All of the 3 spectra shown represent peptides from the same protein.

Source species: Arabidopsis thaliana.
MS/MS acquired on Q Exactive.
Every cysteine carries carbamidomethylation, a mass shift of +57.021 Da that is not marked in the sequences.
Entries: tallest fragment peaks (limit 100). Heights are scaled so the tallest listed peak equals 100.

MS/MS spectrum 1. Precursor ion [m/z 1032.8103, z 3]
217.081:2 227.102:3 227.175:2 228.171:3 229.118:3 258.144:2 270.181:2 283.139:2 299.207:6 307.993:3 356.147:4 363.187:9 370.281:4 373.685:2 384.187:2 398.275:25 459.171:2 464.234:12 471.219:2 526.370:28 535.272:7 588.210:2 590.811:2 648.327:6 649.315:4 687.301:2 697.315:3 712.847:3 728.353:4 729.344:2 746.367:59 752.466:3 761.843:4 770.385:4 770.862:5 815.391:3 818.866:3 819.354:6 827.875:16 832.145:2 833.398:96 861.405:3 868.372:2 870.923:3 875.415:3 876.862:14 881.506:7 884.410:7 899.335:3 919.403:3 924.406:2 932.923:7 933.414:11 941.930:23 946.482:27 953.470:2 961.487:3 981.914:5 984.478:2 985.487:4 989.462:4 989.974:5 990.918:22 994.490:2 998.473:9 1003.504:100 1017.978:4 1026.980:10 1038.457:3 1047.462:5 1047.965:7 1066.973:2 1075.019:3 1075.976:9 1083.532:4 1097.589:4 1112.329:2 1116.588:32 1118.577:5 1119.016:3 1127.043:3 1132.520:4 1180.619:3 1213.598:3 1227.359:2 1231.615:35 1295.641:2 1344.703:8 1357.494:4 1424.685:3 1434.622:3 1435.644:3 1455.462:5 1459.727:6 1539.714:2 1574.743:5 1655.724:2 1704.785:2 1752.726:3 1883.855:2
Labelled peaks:
363.187 y3
464.234 y4
535.272 y5
649.315 y6
746.367 y7
373.685 y7++
833.398 y8
946.482 y9
1003.504 y10
1116.588 y11
1231.615 y12
1344.703 y13
1459.727 y14
1574.743 y15
299.207 b3
398.275 b4
526.370 b5
752.466 b7
881.506 b8
1097.589 b10
697.315 b12++
761.843 b13++
819.354 b14++
1752.726 b15
876.862 b15++
933.414 b16++
990.918 b17++
1047.462 b18++
1075.976 b19++
1132.520 b20++
258.144 y2-H2O
728.353 y7-H2O
729.344 y7-NH3
815.391 y8-H2O
985.487 y10-H2O
1213.598 y12-H2O
1180.619 b11-H3PO4
590.811 b11-H3PO4++
1295.641 b12-H3PO4
648.327 b12-H3PO4++
1424.685 b13-H3PO4
712.847 b13-H3PO4++
1539.714 b14-H3PO4
827.875 b15-H3PO4++
884.410 b16-H3PO4++
924.406 b16-H2O++
941.930 b17-H3PO4++
981.914 b17-H2O++
998.473 b18-H3PO4++
1038.457 b18-H2O++
1026.980 b19-H3PO4++
1066.973 b19-H2O++
1083.532 b20-H3PO4++
1127.043 b21-H3PO4++
370.281 a4
217.081 int ES
227.102 int PE
228.171 int VK
229.118 int DL
270.181 int GIV
283.139 int PNA
356.147 int PEE
384.187 int PNAT
459.171 int DDLD
471.219 int PNATS
1047.965 b18++ isotope
Top hit: KGIVKPEESET(+79.97)DEDDLDLGISPNATSEK (90%); or KGIVKPEES(+79.97)ETDEDDLDLGISPNATSEK (10%)

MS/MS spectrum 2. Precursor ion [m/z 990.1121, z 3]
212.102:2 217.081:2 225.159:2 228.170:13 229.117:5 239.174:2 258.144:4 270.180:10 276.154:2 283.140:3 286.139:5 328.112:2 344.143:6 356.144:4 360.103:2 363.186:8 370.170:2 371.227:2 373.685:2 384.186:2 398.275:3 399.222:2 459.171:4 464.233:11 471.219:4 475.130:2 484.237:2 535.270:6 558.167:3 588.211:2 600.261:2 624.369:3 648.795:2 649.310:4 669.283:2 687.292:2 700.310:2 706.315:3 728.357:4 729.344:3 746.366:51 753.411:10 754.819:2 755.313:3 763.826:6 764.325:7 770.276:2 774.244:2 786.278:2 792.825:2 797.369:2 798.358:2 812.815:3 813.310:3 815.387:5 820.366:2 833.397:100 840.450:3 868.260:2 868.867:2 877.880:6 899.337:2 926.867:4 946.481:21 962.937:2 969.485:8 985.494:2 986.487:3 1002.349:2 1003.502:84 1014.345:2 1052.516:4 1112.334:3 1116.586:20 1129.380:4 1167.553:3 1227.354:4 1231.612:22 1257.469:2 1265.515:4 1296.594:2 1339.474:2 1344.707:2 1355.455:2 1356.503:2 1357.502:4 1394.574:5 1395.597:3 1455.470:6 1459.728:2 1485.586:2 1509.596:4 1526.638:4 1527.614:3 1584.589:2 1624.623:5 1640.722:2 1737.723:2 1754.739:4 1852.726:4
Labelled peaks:
276.154 y2
363.186 y3
464.233 y4
535.270 y5
649.310 y6
746.366 y7
373.685 y7++
833.397 y8
946.481 y9
1003.502 y10
1116.586 y11
1231.612 y12
1344.707 y13
1459.728 y14
270.180 b3
398.275 b4
624.369 b6
753.411 b7
840.450 b8
969.485 b9
1265.515 b11
1394.574 b12
1509.596 b13
1624.623 b14
812.815 b14++
1852.726 b16
926.867 b16++
258.144 y2-H2O
728.357 y7-H2O
729.344 y7-NH3
815.387 y8-H2O
985.494 y10-H2O
1052.516 b10-H3PO4
1167.553 b11-H3PO4
1296.594 b12-H3PO4
648.795 b12-H3PO4++
706.315 b13-H3PO4++
1526.638 b14-H3PO4
763.826 b14-H3PO4++
820.366 b15-H3PO4++
1754.739 b16-H3PO4
877.880 b16-H3PO4++
962.937 b18-H3PO4++
212.102 int PN
217.081 int ES
228.170 int VK
229.117 int DL
283.140 int PNA
286.139 int DLG
344.143 int DDL
356.144 int PEE
360.103 int DED
370.170 int SPNA
371.227 int LGIS
384.186 int PNAT
399.222 int LDLG
459.171 int DDLD
471.219 int PNATS
475.130 int DEDD
484.237 int KPEE
600.261 int PNATSE
764.325 b14-H3PO4++ isotope
813.310 b14++ isotope
1395.597 b12 isotope
Top hit: GIVKPEESET(+79.97)DEDDLDLGISPNATSEK (98%)

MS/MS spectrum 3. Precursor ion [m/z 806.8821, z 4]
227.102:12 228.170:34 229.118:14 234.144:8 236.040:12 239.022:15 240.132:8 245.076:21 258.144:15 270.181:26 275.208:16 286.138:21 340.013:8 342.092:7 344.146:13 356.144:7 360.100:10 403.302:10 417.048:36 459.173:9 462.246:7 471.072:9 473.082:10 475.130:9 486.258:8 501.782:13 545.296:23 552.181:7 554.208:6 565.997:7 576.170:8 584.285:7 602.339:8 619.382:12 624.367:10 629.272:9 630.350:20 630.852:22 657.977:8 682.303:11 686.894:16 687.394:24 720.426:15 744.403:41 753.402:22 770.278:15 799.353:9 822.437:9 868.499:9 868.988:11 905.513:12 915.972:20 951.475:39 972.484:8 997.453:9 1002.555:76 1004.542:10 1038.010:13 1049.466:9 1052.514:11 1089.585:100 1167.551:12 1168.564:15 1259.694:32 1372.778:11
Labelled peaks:
275.208 y2
403.302 y3
619.382 y5
720.426 y6
905.513 y8
1002.555 y9
501.782 y9++
1089.585 y10
545.296 y10++
1259.694 y12
630.350 y12++
1372.778 y13
686.894 y13++
744.403 y14++
915.972 y17++
1038.010 y19++
270.181 b3
624.367 b6
753.402 b7
1049.466 b9
822.437 b8-H3PO4
951.475 b9-H3PO4
1052.514 b10-H3PO4
1167.551 b11-H3PO4
584.285 b11-H3PO4++
227.102 int PE
228.170 int VK
229.118 int DL
240.132 int EK-H2O
245.076 int DE
258.144 int EK
286.138 int DLG
342.092 int DED-H2O
344.146 int DDL
356.144 int PEE
360.100 int DED
459.173 int DDLD
475.130 int DEDD
630.852 y12++ isotope
687.394 y13++ isotope
1168.564 b11-H3PO4 isotope
Top hit: GIVKPEES(+79.97)ETDEDDLDLGISPNATSEKKK (85%); or GIVKPEESET(+79.97)DEDDLDLGISPNATSEKKK (15%)

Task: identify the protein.
Transcription termination factor MTERF9, chloroplastic (MTERF9, Q9FM80).

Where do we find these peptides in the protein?
KGIVKPEESETDEDDLDLGISPNATSEK (121-148), GIVKPEESETDEDDLDLGISPNATSEK (122-148), GIVKPEESETDEDDLDLGISPNATSEKKK (122-150).

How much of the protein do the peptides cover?
Together they cover 30 out of 496 residues (6%).